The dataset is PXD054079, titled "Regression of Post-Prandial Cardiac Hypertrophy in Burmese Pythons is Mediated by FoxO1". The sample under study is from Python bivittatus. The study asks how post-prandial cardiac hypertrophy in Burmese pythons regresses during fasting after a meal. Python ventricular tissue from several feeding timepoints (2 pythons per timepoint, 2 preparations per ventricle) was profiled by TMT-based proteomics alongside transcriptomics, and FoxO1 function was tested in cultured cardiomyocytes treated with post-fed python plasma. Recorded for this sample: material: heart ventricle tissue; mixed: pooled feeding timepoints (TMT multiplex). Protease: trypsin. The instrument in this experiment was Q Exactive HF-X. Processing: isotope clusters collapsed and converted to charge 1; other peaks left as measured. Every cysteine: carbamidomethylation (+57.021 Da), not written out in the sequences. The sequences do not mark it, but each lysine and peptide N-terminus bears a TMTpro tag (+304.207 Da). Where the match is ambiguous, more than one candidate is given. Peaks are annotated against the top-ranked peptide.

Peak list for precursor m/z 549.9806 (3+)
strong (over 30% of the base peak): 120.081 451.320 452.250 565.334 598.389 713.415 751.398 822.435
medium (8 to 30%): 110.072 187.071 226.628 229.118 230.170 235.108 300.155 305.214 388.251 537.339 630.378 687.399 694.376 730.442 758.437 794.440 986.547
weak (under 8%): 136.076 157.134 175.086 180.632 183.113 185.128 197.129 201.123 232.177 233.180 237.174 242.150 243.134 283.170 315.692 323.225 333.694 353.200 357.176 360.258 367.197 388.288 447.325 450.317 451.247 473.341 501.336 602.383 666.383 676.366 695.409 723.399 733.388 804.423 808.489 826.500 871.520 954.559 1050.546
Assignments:
120.08 imm F
157.13 internal-AL-CO
185.13 internal-AL
187.07 internal-EG
201.12 internal-LD-CO
229.12 internal-LD
242.15 internal-GAL
243.13 internal-IE
300.16 internal-IEG
305.21 tag ion
357.18 internal-GALD
451.32 y1+
452.25 b1+
501.34 b2-CH4SO+
537.34 a2+
565.33 b2+
598.39 y2+
630.38 b3-CH4SO+
666.38 a3+
676.37 b3-H2O+
687.40 b4-CH4SO+
694.38 b3+
695.41 y3-H2O+
713.42 y3+
723.40 a4+
733.39 b4-H2O+
751.40 b4+
758.44 b5-CH4SO+
794.44 a5+
804.42 b5-H2O+
808.49 y4-H2O+
822.44 b5+
826.50 y4+
871.52 b6-CH4SO+
954.56 y6+
986.55 b7-CH4SO+
1050.55 b7+
Possible peptides:
#1 M(ox)IEGALDFK - high, 99%
Molecular formula: C62[13C]14H124N12[15N]4O21S; Calculated monoisotopic mass: 1646.9199 Da; Precursor mass error: +0.1 ppm; Matched intensity: 85%; Backbone bonds with an ion: 8 of 8; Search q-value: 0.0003; Taxon: Python bivittatus